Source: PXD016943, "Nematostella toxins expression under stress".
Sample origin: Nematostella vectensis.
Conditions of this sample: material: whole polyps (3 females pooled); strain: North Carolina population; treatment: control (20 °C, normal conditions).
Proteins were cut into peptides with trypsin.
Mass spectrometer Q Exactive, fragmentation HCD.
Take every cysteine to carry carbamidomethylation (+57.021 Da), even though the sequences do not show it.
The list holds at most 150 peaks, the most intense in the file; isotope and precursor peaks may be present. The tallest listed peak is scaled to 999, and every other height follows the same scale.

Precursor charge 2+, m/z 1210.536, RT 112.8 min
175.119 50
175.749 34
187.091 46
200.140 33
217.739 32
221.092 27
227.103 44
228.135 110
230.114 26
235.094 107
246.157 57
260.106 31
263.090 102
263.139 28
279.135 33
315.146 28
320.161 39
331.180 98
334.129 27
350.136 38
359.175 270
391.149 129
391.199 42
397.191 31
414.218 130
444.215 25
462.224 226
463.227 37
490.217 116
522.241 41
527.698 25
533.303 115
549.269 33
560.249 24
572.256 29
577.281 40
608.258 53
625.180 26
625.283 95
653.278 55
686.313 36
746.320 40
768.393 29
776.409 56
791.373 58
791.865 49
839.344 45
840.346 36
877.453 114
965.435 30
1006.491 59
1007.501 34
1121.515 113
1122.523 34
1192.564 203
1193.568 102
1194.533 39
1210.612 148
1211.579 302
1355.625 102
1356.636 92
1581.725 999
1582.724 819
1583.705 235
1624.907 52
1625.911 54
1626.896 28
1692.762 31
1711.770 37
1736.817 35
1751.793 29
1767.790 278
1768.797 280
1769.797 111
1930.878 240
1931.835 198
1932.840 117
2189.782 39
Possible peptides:
  MMAGVYGEPEYADETGWSSLAR - 0.99
Mods: none
Monoisotopic mass: 2419.0460 Da
Explained intensity: 71%
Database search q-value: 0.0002
Protein: glutamine--fructose-6-phosphate transaminase (isomerizing) (NEMVEDRAFT_v1g175439, A7SXV0)
Location: 226-247
Organism: Nematostella vectensis
Neutral mass: 2419.057 Da
Annotation: 1581.725 y14, 1582.724 y14 isotope, 1768.797 y16 isotope, 1767.790 y16, 359.175 internal MAGV, 1930.878 y17, 462.224 a5, 1192.564 y11, 391.149 b4, 490.217 b5, 533.303 y5, 877.453 y8, 1121.515 y10, 1769.797 y16 2nd isotope, 228.135 internal AGV, 235.094 a2, 1355.625 y12, 1193.568 y11 isotope, 263.090 b2, 625.283 a6, 1356.636 y12 isotope, 1006.491 y9, 791.373 y14++, 246.157 y2, 776.409 y7, 653.278 b6, 175.119 y1, 839.344 b8, 227.103 internal EP, 391.199 internal AGVY, 320.161 internal GVY, 350.136 internal YGE, 463.227 a5 isotope, 840.346 b8 isotope, 1007.501 y9 isotope, 1122.523 y10 isotope, 1692.762 y15-H2O, 260.106 internal MAG, 263.139 internal VY, 334.129 b3, 221.092 internal YG